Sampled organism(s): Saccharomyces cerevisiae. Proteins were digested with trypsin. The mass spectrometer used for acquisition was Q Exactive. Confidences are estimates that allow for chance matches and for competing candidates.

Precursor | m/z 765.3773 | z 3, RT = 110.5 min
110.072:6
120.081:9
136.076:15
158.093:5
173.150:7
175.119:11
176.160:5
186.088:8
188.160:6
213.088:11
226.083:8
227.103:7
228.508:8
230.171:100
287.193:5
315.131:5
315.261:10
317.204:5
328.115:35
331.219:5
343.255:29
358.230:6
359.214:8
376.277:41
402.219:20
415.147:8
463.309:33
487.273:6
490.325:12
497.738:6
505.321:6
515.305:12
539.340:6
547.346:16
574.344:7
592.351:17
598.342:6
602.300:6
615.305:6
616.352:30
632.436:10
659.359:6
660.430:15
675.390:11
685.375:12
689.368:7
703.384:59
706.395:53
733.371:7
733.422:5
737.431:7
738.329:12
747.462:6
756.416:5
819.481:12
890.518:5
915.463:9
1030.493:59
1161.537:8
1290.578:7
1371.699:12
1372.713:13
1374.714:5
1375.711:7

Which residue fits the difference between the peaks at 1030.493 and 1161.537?
Here the gap is 131.044, a match for methionine (M) with its residue mass of 131.040.

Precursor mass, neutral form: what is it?
2293.110 Da, found by subtracting 1.00728 from the m/z and multiplying the difference by 3.

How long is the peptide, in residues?
It contains 17 residues.

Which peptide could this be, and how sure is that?
[TMT6plex]-GDLTSPDDMENAINESK[TMT6plex], 99%

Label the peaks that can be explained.
158.093 [internal NA-CO]; 186.088 [internal NA]; 213.088 [internal PD]; 230.171 [whole tag]; 287.193 [b1]; 315.131 [internal ENA]; 328.115 [internal PDD]; 376.277 [y1]; 402.219 [b2]; 415.147 [internal SPDD]; 463.309 [y2]; 515.305 [b3]; 574.344 [y3-H2O]; 592.351 [y3]; 598.342 [b4-H2O]; 616.352 [b4]; 675.390 [a5]; 685.375 [b5-H2O]; 689.368 [y4-NH3]; 703.384 [b5]; 706.395 [y4]; 819.481 [y5]; 890.518 [y6]; 915.463 [b7]; 1030.493 [b8]; 1161.537 [b9]; 1290.578 [b10]

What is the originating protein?
Sterol-4-alpha-carboxylate 3-dehydrogenase ERG26, decarboxylating (ERG26, P53199), residues 61 to 77.

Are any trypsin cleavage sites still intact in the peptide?
No, none.

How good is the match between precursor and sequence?
Computed m/z 765.3789, giving -2.1 ppm error.